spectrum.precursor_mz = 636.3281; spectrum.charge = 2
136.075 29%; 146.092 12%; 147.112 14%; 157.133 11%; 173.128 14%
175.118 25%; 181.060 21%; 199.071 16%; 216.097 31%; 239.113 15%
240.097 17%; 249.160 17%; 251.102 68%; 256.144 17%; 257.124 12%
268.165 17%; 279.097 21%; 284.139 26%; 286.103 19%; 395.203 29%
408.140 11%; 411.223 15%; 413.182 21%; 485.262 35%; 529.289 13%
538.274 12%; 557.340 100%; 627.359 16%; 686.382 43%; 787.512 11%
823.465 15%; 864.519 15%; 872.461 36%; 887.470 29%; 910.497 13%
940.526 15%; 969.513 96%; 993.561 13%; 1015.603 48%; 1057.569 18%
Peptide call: DYELQLVTYK (high)
Modified residues: none
Formula: C59H90N12O19
Calculated mass: 1270.6445 Da
Precursor mass error: -2.3 ppm
Explained intensity: 18%
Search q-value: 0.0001
Observed mass: 1270.642 Da
Interpreted peaks: a2 at 251.102, imm. Y at 136.075, b2 at 279.097, y3 at 411.223, y7 at 864.519, y1 at 147.112, y8 at 993.561, b3 at 408.140

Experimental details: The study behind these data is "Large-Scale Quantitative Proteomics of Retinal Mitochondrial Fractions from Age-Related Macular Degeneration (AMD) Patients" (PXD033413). The sample was prepared from Homo sapiens. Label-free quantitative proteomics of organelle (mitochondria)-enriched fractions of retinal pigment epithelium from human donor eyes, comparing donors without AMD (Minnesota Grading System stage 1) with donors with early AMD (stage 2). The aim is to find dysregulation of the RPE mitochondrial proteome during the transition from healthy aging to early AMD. The sample: material: retinal pigment epithelium, organelle-enriched fraction; clinical group: early AMD (Minnesota Grading System stage 2). Digestion of the proteins employed trypsin. Instrument = Orbitrap Fusion Lumos.